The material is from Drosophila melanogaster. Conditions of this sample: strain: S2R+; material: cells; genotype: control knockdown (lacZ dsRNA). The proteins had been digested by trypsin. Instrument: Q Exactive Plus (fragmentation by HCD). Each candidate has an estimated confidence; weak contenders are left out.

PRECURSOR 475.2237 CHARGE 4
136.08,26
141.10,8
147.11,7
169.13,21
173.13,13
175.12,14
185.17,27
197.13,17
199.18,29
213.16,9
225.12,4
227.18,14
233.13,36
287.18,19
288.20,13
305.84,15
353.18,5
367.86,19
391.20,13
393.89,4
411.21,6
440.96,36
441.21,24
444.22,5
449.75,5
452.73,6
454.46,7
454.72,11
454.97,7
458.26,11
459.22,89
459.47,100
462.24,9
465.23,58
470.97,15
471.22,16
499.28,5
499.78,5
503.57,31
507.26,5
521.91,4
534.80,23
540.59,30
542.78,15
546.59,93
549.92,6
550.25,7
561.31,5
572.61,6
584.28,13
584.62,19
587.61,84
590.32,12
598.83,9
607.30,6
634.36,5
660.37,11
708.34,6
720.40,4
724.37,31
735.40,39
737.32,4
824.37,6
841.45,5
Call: M[Oxidation]IEDYEADRADRELR
Probability correct: 0.98
Mass error: +1.1 ppm
Cleavages seen: 9 of 14
From protein: Drosophila dodeca-satellite protein 1 (Dp1, Q9U982)
Location: 1058-1072
Protein's organism: Drosophila melanogaster
Observed mass: 1896.866 Da
Peak labels:
136.08,26 = imm. Y
141.10,8 = unassigned
147.11,7 = unassigned
169.13,21 = unassigned
173.13,13 = unassigned
175.12,14 = y1+
185.17,27 = unassigned
197.13,17 = b2-CH4SO+
199.18,29 = unassigned
213.16,9 = unassigned
225.12,4 = unassigned
227.18,14 = unassigned
233.13,36 = a2+
287.18,19 = y4++
288.20,13 = y2+
305.84,15 = y7+++
353.18,5 = unassigned
367.86,19 = y9+++
391.20,13 = unassigned
393.89,4 = unassigned
411.21,6 = unassigned
440.96,36 = unassigned
441.21,24 = unassigned
444.22,5 = unassigned
449.75,5 = y7-NH3++
452.73,6 = unassigned
454.46,7 = unassigned
454.72,11 = unassigned
454.97,7 = unassigned
458.26,11 = y7++
459.22,89 = p-CH4SO++++
459.47,100 = p-CH4SO++++ isotope
462.24,9 = unassigned
465.23,58 = y11+++
470.97,15 = p-NH3++++
471.22,16 = p-NH3++++ isotope
499.28,5 = unassigned
499.78,5 = unassigned
503.57,31 = y12+++
507.26,5 = y8-NH3++
521.91,4 = unassigned
534.80,23 = unassigned
540.59,30 = unassigned
542.78,15 = y9-NH3++
546.59,93 = y13+++
549.92,6 = unassigned
550.25,7 = unassigned
561.31,5 = unassigned
572.61,6 = unassigned
584.28,13 = y14+++
584.62,19 = y14+++ isotope
587.61,84 = unassigned
590.32,12 = unassigned
598.83,9 = unassigned
607.30,6 = y10-NH3++
634.36,5 = unassigned
660.37,11 = unassigned
708.34,6 = unassigned
720.40,4 = unassigned
724.37,31 = unassigned
735.40,39 = unassigned
737.32,4 = unassigned
824.37,6 = unassigned
841.45,5 = unassigned